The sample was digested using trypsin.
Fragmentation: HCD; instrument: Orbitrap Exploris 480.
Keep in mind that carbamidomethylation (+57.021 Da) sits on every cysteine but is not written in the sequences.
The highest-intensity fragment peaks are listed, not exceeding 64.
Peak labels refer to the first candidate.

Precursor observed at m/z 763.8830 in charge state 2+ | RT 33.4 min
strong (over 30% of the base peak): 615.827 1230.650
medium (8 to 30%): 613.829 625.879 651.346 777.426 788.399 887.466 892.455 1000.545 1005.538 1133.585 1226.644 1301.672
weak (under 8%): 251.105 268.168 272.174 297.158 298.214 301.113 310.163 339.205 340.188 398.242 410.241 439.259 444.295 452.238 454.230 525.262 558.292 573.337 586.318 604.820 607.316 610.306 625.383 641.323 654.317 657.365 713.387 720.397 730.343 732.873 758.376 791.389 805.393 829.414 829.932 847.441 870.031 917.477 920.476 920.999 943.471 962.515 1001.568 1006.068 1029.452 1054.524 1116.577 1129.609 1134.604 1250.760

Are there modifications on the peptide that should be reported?
No reportable modification.

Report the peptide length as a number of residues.
13 residues in total.

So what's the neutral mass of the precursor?
The expression (m/z − 1.00728) × 2 evaluates to 1525.751 Da.

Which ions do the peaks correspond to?
586.318 [y4], 657.365 [y5 +A], 788.399 [y6 +M], 887.466 [y7 +V], 1000.545 [y8 +L], 1129.609 [y9 +E], 1226.644 [y10 +P], 613.829 [y10++], 301.113 [b3 +DAN], 604.820 [y10-H2O++]

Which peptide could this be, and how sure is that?
DANPELVMAYLYK
Reliability: 99%
Competing matches: -
Probably mixed in: LLAPQLDGFEGVLR/2 at m/z 764.43, with 298.214 [b3], 573.337 [y5], 720.397 [y6], 777.426 [y7], 892.455 [y8], 1005.538 [y9], 1133.585 [y10], 1230.650 [y11], 1301.672 [y12]